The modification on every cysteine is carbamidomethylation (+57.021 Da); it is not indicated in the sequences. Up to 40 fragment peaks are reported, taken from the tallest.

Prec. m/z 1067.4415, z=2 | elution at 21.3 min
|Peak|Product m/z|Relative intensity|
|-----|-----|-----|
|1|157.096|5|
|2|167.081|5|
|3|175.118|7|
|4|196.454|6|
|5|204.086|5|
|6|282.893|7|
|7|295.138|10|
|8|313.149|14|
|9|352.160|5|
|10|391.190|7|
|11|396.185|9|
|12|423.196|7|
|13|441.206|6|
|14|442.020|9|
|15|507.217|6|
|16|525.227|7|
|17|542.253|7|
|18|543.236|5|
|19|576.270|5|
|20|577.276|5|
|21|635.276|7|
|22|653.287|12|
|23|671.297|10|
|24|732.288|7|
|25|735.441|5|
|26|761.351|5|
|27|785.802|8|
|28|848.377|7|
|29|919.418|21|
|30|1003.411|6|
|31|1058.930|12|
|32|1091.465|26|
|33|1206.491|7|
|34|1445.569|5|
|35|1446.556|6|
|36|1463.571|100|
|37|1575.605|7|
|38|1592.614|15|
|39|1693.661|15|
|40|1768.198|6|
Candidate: AGPSQTEPCDGDASANGQSER
Reliability: confident
Formula: C81H128N28O38S
Calculated mass: 2132.8665 Da
Precursor mass error: +0.9 ppm
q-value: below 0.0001
From protein: ubiquitinyl hydrolase 1 (USP11, A0A671YQR4)
Position in protein: 620-640
Species: Sparus aurata
Order not fixed by the main ion series: A1-G2, P3-S4, P8-C9, G11-D12, A15-N16, G17-Q18, S19-E20
Fragment matches:
175.12 → y(1)
391.19 → y(3)
576.27 → y(5)
761.35 → y(7)
848.38 → y(8)
919.42 → y(9)
1091.47 → y(11)
1206.49 → y(12)
1463.57 → y(14)
732.29 → y(14) 2+
1592.61 → y(15)
1693.66 → y(16)
1003.41 → y(19) 2+
313.15 → b(4)
441.21 → b(5)
542.25 → b(6)
671.30 → b(7)
1445.57 → y(14)-H2O
1446.56 → y(14)-NH3
295.14 → b(4)-H2O
423.20 → b(5)-H2O
525.23 → b(6)-NH3
653.29 → b(7)-H2O
1058.93 → prec-NH3 2+
543.24 → int(PSQTE)

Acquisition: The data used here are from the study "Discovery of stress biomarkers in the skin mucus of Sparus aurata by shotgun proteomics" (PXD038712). The sample was sourced from Sparus aurata. Sample conditions: material: skin mucus; treatment: hypoxia. Protein digestion was performed with trypsin. Recorded on Q Exactive.